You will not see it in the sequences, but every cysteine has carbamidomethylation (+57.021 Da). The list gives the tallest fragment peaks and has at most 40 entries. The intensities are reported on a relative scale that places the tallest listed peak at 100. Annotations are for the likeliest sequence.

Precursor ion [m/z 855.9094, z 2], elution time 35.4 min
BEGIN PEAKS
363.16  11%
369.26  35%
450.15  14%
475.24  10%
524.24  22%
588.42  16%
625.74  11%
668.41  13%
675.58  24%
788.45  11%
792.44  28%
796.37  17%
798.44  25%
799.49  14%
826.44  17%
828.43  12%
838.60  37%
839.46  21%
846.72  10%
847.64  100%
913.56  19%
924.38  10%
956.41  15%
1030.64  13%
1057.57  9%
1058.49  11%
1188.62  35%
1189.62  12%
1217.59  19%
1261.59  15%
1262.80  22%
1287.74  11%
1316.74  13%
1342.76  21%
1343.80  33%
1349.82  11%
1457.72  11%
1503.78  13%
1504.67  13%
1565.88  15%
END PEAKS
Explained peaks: 363.16: y3, 369.26: b3, 450.15: y4, 668.41: y6, 798.44: b7, 799.49: b7 isotope, 826.44: y8, 846.72: precursor-H2O++, 913.56: y9, 924.38: b9-H2O, 1261.59: b12, 1342.76: y13, 1457.72: y14
Hits:
#1 RPDGSWVSGTFASSEK | 0.90
Mods: none; Precursor error: +1.9 ppm; Intensity explained: 28%; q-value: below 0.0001; From protein: Alpha-1,4-glucan:maltose-1-phosphate maltosyltransferase (glgE, U1GMR6); Residues: 290-305; Precursor neutral mass: 1709.804 Da; Order not fixed by the main ion series: R1-P2, G4-V7, G9-T10, F11-A12, S14-K16

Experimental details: The sample analysed here came from Cutibacterium granulosum DSM 20700. The enzyme used for digestion was trypsin. The mass spectrometer used was Orbitrap Fusion Lumos, with CID as the fragmentation method. Fragment m/z values are accurate only to about 0.5.